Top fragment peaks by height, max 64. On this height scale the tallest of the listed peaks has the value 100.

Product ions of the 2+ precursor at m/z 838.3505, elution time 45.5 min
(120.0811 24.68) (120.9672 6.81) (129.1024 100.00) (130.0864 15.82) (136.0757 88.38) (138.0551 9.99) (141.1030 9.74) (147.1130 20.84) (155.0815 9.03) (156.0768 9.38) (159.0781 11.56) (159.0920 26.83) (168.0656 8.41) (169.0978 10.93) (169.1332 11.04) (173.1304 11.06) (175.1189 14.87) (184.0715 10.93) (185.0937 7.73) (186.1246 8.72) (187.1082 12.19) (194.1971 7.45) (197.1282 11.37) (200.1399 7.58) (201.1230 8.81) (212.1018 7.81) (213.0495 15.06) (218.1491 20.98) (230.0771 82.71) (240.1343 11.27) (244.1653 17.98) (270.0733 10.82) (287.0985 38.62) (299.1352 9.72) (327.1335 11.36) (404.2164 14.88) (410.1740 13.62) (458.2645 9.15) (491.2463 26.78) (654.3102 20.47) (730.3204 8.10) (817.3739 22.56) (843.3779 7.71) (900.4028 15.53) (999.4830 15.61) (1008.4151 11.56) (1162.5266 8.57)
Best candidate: NDGYYVM[Oxidation]YYSGEAK
Confidence in the match: 0.99
Lower-ranked matches: none
PTMs: oxidation on M7
Elemental formula: C75H102N16O26S
Calculated monoisotopic mass: 1674.6872 Da
Matched intensity: 62%
Precursor neutral mass: 1674.686 Da
Order not shown by the fragments: N1-D2, Y4-M7, G11-E12
Fragment annotation:
ion	m/z
y(1)-H2O	129.1024
y(1)-NH3	130.0864
immonium Y	136.0757
y(1)	147.1130
y(2)-H2O	200.1399
y(2)-NH3	201.1230
b(2)-NH3	213.0495
y(2)	218.1491
b(2)	230.0771
b(3)-NH3	270.0733
b(3)	287.0985
YY internal	327.1335
y(4)	404.2164
YVM[Oxidation] internal	410.1740
y(5)	491.2463
y(6)	654.3102
y(7)	817.3739
y(9)-CH4SO	999.4830

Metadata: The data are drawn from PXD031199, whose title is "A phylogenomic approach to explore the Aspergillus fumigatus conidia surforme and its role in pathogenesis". Experimental condition: material: conidial surface peptides (trypsin shaving); medium: potato dextrose agar. Digest: trypsin. Instrument: Q Exactive HF.